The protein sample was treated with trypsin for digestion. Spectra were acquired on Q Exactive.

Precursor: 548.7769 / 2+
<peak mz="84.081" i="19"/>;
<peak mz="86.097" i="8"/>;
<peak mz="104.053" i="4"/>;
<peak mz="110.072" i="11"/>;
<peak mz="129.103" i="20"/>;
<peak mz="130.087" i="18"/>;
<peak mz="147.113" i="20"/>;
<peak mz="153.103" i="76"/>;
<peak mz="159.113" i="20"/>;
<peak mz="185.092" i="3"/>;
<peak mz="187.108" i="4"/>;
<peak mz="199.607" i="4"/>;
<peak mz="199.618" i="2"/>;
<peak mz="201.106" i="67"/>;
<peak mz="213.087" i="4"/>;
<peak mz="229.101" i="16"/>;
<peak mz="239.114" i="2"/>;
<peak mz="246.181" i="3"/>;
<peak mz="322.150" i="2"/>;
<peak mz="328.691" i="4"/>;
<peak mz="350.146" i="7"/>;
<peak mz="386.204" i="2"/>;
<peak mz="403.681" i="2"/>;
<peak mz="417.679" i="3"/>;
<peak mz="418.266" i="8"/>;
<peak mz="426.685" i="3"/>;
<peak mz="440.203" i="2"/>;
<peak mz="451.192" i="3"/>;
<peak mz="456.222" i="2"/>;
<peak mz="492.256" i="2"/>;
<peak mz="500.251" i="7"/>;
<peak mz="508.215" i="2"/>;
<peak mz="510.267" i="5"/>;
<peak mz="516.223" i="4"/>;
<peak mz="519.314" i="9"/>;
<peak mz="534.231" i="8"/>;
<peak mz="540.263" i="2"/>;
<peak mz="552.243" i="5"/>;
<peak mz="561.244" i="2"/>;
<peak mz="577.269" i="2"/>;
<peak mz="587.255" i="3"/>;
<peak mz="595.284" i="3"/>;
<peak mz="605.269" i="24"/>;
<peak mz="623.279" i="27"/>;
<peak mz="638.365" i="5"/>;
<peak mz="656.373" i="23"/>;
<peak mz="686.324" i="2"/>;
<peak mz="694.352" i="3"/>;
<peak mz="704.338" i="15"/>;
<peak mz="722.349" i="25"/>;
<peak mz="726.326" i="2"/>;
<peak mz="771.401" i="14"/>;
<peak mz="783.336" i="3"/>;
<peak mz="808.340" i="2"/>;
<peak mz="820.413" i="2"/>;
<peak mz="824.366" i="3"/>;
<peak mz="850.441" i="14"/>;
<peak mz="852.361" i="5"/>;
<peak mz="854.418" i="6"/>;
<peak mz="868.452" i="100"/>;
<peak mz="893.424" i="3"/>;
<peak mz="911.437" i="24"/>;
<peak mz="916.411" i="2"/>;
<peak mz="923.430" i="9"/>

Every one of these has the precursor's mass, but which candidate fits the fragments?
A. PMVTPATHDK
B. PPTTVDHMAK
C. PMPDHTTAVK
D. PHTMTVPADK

Answer C: PMPDHTTAVK.

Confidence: 0.99
Fragment annotation:
- y8, 868.452
- a2, 201.106
- int. PDHTTA, 623.279
- y6, 656.373
- y1, 147.113
- y1-H2O, 129.103
- imm K-NH3, 84.081
- y1-NH3, 130.087
- b2, 229.101
- y8-H2O, 850.441
- y7, 771.401
- imm H, 110.072
- y5, 519.314
- y4, 418.266
- int. PDH, 350.146
- y9++, 500.251
- y6-H2O, 638.365
- int. PDHTT, 552.243
- int. PD, 213.087
- imm M, 104.053
- y6++, 328.691
- int. PD-CO, 185.092
- y2, 246.181
- int. PDHT, 451.192
- y7++, 386.204
- int. HT, 239.114
- parent-NH3++, 540.263